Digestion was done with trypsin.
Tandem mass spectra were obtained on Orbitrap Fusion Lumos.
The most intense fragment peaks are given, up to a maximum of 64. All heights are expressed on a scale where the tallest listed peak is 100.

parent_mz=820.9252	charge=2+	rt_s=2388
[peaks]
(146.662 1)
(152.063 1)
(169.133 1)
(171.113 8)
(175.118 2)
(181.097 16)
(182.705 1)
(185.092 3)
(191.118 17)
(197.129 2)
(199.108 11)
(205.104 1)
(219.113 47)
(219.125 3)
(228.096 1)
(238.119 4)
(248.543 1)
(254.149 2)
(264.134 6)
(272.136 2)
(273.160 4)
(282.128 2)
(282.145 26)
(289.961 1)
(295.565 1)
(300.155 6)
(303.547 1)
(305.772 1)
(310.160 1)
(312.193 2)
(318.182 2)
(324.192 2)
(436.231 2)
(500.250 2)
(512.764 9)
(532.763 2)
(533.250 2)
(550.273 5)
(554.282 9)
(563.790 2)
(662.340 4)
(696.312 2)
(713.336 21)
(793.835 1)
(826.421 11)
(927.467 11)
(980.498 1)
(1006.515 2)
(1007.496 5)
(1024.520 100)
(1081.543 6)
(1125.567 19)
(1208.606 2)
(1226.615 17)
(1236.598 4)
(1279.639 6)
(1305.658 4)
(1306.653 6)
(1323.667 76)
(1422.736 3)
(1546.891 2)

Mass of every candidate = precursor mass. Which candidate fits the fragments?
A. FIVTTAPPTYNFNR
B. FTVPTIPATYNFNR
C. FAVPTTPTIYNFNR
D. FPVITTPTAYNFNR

(C)
Matched b and y ion counts: 4 for A, 4 for B, 15 for C and 4 for D.

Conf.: firm
Ion assignments: 169.133: int(VP-CO), 171.113: int(AV), 175.118: y_1, 181.097: int(PT-H2O), 191.118: a_2, 197.129: int(VP), 199.108: int(PT), 219.113: b_2, 272.136: y_2-NH3, 282.145: int(PTT-H2O), 300.155: int(PTT), 312.193: int(PTI), 318.182: b_3, 436.231: y_3, 512.764: y_8^2, 533.250: y_4-NH3, 550.273: y_4, 554.282: y_9-H2O^2, 662.340: y_11^2, 696.312: y_5-NH3, 713.336: y_5, 826.421: y_6, 927.467: y_7, 1006.515: y_8-H2O, 1007.496: y_8-NH3, 1024.520: y_8, 1125.567: y_9, 1208.606: y_10-H2O, 1226.615: y_10, 1305.658: y_11-H2O, 1306.653: y_11-NH3, 1323.667: y_11, 1422.736: y_12